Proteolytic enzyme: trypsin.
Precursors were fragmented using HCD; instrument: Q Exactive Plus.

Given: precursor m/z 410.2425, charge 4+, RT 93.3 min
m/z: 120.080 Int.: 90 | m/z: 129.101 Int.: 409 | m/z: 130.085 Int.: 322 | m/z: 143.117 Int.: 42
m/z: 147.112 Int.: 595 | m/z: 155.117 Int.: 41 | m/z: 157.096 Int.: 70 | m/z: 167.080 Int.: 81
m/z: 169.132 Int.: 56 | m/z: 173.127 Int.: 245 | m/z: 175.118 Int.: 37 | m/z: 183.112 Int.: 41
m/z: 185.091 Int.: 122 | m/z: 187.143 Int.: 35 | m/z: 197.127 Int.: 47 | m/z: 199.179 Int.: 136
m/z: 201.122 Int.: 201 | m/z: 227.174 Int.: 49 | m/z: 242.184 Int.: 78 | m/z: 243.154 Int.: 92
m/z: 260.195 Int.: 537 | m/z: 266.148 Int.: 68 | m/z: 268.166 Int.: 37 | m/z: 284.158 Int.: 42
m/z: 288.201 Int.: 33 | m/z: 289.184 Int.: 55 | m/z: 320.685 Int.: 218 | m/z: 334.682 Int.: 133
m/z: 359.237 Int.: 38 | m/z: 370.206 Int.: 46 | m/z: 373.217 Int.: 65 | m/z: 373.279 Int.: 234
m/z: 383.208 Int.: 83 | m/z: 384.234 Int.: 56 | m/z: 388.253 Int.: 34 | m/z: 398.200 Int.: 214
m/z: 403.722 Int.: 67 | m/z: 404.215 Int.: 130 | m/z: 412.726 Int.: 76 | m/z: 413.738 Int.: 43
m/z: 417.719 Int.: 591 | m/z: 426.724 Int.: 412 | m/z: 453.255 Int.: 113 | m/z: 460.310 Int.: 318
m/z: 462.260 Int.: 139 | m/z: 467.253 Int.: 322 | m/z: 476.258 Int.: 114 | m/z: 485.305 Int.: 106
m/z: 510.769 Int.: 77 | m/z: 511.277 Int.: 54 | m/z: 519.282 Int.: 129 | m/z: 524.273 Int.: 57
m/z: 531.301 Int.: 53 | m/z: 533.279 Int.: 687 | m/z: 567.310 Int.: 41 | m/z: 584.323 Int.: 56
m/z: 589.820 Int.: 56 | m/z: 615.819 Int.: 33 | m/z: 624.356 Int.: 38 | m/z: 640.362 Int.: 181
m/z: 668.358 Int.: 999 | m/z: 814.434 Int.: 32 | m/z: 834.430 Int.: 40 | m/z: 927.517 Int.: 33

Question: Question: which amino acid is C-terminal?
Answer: Lysine (K).

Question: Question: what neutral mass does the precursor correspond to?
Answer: It is 1636.941 Da, since (m/z − 1.00728) × 4 gives that value.

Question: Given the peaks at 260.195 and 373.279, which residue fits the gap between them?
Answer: Measured gap 113.084 versus residue mass 113.084: a match to leucine or isoleucine (L/I).

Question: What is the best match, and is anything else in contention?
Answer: {"GGLRFHPSVNLSILK": "almost certain, 99%"}

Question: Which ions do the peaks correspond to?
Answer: imm(F) at 120.080, y1-H2O at 129.101, y1-NH3 at 130.085, y1 at 147.112, int. PS-CO at 157.096, int. PS-H2O at 167.080, int. LS-CO at 173.127, int. LS-H2O at 183.112, int. PS at 185.091, y3^2 at 187.143, int. IL-CO at 199.179, int. LS at 201.122, int. IL at 227.174, y2-H2O at 242.184, y2 at 260.195, int. PSV-H2O at 266.148, int. PSV at 284.158, b6^2 at 334.682, y3 at 373.279, b7^2 at 383.208, b4 at 384.234, int. PSVN at 398.200, b8-H2O^2 at 417.719, b8^2 at 426.724, y4 at 460.310, b9-H2O^2 at 467.253, b9^2 at 476.258, b10-H2O^2 at 524.273, b5 at 531.301, b10^2 at 533.279, b11^2 at 589.820, a6 at 640.362, b6 at 668.358, b8-H2O at 834.430

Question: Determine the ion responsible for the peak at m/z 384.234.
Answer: At m/z 384.234: b4, corresponding to the first 4 residues (GGLR), charge 1+.

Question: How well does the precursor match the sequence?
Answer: By calculation the m/z is 410.2426, which means an error of -0.3 ppm.

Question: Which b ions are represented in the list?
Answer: b4, b5, b6, b7, b8, b9, b10 and b11.